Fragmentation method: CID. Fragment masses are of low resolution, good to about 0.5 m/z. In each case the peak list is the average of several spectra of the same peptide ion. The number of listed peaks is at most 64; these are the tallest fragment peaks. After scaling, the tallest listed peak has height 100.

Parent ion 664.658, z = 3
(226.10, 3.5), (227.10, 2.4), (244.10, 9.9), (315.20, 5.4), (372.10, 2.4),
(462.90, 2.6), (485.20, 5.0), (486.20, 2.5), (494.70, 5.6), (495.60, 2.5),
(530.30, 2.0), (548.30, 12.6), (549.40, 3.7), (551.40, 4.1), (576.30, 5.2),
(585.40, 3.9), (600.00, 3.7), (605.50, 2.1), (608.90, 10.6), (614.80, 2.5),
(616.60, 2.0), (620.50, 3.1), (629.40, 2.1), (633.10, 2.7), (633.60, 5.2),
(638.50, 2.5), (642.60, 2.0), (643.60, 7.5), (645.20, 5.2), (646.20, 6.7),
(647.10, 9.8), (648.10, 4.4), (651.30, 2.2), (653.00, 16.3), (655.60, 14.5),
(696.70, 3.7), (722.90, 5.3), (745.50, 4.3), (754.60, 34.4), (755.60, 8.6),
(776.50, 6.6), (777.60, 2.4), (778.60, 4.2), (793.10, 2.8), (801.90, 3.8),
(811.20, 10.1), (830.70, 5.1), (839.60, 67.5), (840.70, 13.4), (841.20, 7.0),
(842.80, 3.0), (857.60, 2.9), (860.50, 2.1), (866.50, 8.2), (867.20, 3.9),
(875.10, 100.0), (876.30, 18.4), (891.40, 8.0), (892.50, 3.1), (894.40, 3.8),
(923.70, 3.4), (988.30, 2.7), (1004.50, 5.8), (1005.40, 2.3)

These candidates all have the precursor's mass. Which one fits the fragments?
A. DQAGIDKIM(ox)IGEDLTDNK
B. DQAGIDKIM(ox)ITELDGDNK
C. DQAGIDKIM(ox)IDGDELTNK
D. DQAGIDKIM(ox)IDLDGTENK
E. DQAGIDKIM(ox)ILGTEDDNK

DQAGIDKIM(ox)IDLDGTENK (D). Matching b and y ions: 20 for A, 22 for B, 22 for C, 25 for D and 22 for E.

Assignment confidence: secure, 99%
Peak identities:
mz,ion
226.10,b2-H2O
244.10,b2
315.20,b3
485.20,b5
530.30,y5-H2O
548.30,y5
549.40,y5 13C
551.40,b10^2
576.30,y10^2
608.90,b11^2
722.90,b13^2
754.60,y13^2
776.50,y7
777.60,y7 13C
811.20,y14^2
839.60,y15^2
866.50,b16^2
875.10,y16^2
891.40,y8
892.50,y8 13C
1004.50,y9
1005.40,y9 13C